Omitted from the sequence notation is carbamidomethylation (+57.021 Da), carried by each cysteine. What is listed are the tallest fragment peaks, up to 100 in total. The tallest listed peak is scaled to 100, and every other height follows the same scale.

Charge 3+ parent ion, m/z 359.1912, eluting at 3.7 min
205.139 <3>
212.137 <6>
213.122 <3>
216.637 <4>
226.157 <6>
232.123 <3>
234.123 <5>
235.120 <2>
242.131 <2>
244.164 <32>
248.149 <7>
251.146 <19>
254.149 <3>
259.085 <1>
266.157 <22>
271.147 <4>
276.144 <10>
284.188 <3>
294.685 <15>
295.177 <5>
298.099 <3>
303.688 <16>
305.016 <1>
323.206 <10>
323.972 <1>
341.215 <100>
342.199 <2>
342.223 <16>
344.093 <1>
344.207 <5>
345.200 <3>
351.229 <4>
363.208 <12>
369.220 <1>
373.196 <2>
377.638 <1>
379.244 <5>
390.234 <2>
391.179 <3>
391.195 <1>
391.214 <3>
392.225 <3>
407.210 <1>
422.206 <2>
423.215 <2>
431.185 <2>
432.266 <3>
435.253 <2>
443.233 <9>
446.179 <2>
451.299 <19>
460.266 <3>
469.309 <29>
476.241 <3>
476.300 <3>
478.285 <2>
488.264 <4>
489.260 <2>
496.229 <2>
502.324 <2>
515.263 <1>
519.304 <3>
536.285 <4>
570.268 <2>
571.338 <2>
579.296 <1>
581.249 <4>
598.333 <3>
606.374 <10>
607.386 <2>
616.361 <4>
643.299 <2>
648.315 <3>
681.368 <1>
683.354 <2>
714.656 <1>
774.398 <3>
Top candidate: VIQHCPPPK
Probability: 60%
Runners-up: anything else - 40%
Explained peaks: y2-H2O = 226.157; y2 = 244.164; b3-H2O = 323.206; b3 = 341.215; b4-H2O = 460.266; b4 = 478.285

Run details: Organism of origin: Homo sapiens. Digestion was done with trypsin. MS/MS acquired on autoflex.